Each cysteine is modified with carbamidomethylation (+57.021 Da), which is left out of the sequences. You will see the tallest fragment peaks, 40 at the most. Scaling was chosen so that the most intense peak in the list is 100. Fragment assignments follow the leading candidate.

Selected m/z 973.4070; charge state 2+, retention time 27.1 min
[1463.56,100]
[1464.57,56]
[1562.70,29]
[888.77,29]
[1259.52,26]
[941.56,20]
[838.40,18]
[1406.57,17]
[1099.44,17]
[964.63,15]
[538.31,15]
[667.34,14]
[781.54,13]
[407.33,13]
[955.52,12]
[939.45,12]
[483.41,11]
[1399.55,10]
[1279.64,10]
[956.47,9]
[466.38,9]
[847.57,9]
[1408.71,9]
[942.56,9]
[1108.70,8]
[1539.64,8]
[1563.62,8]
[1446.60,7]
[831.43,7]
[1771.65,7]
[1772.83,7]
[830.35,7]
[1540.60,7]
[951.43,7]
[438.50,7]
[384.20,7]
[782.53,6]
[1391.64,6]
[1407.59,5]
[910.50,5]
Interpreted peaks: {"y3 +TMR": 407.33, "y4 +M": 538.31, "y5 +E": 667.34, "y6 +N": 781.54, "y7 +G": 838.40, "y8 +T": 939.45, "y9 +C": 1099.44, "y10 +C": 1259.52, "y11 +M(ox)": 1406.57, "y12 +G": 1463.56, "y13 +V": 1562.70, "y14²⁺ +V": 831.43, "y15²⁺ +N": 888.77, "b4": 384.20, "b5 +V": 483.41, "b8 +GM(ox)C": 847.57, "b10 +CT": 1108.70, "b12 +GN": 1279.64, "b13 +E": 1408.71, "b14 +M": 1539.64, "b16 +TM": 1771.65, "y12-NH3": 1446.60, "b5-NH3": 466.38, "b8-NH3": 830.35, "b13-NH3": 1391.64, "p-H2O²⁺": 964.63, "y6 M+1": 782.53, "y11 M+1": 1407.59, "y12 M+1": 1464.57, "b14 M+1": 1540.60, "y13 M+1": 1563.62, "b16 M+1": 1772.83}
Sequences that fit:
1. GINVVGM(ox)CCTGNEMTMR (prob. 99%)
Calculated monoisotopic mass: 1944.7984 Da
Mass error: +0.5 ppm
Matched intensity: 87%
Bond coverage: 14 of 16
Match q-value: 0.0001

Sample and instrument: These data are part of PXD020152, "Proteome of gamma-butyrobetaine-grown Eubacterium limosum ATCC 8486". Sample: Eubacterium limosum. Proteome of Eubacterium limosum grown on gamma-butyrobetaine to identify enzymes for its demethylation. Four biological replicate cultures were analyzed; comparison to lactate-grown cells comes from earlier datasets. The digesting enzyme was trypsin. The data come from Orbitrap Fusion. MS2 resolution: low (0.5 m/z tolerance).